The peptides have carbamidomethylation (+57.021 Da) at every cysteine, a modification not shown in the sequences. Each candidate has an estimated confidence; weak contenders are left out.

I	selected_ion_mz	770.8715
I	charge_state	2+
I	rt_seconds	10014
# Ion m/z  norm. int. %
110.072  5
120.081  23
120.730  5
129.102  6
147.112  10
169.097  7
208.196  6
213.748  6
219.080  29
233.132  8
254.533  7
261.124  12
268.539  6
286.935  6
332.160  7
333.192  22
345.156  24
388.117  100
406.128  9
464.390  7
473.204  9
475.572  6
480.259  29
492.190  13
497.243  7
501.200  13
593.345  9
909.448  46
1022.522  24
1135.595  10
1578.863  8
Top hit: EEM[+15.9949]LLNSDIFWK
Confidence in the match: secure
Modified residues: oxidation on M3
Chemical formula: C70H105N15O22S
Calculated monoisotopic mass: 1539.7279 Da
Intensity explained: 67%
Backbone bonds with an ion: 7 of 11
From protein: 2-hydroxyacyl-CoA lyase 2 (ILVBL, A1L0T0)
Organism: Homo sapiens
Order not fixed by the main ion series: E1-M3, N6-D8
Peak annotations: 147.112 [y1 +K]; 333.192 [y2 +W]; 480.259 [y3 +F]; 593.345 [y4 +I]; 909.448 [y7 +NSD]; 1022.522 [y8 +L]; 1135.595 [y9 +L]; 406.128 [b3 +EEM[+15.9949]]; 129.102 [y1-H2O]; 388.117 [b3-H2O]; 501.200 [b4-H2O]; 233.132 [M[+15.9949]L-CO internal]; 261.124 [M[+15.9949]L internal]; 120.081 [imm. F]

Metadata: Sample: Homo sapiens. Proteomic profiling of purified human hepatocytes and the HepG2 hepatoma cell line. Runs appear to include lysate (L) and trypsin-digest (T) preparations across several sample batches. Sample details: method: Q Exactive, LC-MS/MS. Proteins were proteolysed with trypsin. Fragmentation | HCD.